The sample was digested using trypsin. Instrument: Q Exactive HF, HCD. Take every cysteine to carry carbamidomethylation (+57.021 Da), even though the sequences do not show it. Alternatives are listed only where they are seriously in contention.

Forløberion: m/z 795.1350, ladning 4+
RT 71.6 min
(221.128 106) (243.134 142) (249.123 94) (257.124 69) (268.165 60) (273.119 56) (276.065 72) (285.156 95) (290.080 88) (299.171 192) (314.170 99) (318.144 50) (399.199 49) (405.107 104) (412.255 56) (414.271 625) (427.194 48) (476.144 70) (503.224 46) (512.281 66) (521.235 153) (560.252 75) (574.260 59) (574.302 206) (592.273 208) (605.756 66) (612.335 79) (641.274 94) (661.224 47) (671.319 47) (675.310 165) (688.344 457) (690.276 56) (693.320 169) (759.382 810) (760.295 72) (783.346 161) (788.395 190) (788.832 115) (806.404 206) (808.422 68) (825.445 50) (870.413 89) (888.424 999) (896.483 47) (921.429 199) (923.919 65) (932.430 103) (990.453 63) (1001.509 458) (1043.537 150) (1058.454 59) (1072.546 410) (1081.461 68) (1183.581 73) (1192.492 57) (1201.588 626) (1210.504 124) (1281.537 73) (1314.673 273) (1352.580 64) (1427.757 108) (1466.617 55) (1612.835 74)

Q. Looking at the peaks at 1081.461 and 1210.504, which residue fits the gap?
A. They sit 129.043 apart, and that matches glutamate (E) (residue mass 129.043).

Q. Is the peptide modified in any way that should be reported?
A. No.

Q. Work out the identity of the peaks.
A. 414.27 y4, 574.30 y5, 688.34 y6, 759.38 y7, 888.42 y8, 1001.51 y9, 1072.55 y10, 1201.59 y11, 1314.67 y12, 1427.76 y13, 1612.84 y15, 249.12 b2, 521.24 b5, 592.27 b6, 693.32 b7, 806.40 b8, 921.43 b9, 1081.46 b10, 1210.50 b11, 1281.54 b12, 1352.58 b13, 1466.62 b14, 671.32 y6-NH3, 870.41 y8-H2O, 1183.58 y11-H2O, 318.14 b3-H2O, 503.22 b5-H2O, 574.26 b6-H2O, 675.31 b7-H2O, 788.40 b8-H2O, 1192.49 b11-H2O, 221.13 a2, 243.13 internal IE, 257.12 internal GQA, 268.17 internal PGI, 273.12 internal SGQ, 276.07 internal DC, 285.16 internal ANV, 290.08 internal CE, 299.17 internal GQL, 314.17 internal IEA, 399.20 internal NVGQ, 405.11 internal DCE, 412.26 internal GQLI, 476.14 internal DCEA

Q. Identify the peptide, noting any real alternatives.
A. FTSGQATIDCEAANVGQLIEALEANCPGIK
Match probability: 99%

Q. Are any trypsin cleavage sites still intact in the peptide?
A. None present.

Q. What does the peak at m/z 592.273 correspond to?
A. The peak at m/z 592.273 comes from b6, that is, the first 6 residues (FTSGQA), charge 1+.

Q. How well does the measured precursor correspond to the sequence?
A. Referenced to the computed m/z of 795.1352, the error is -0.3 ppm.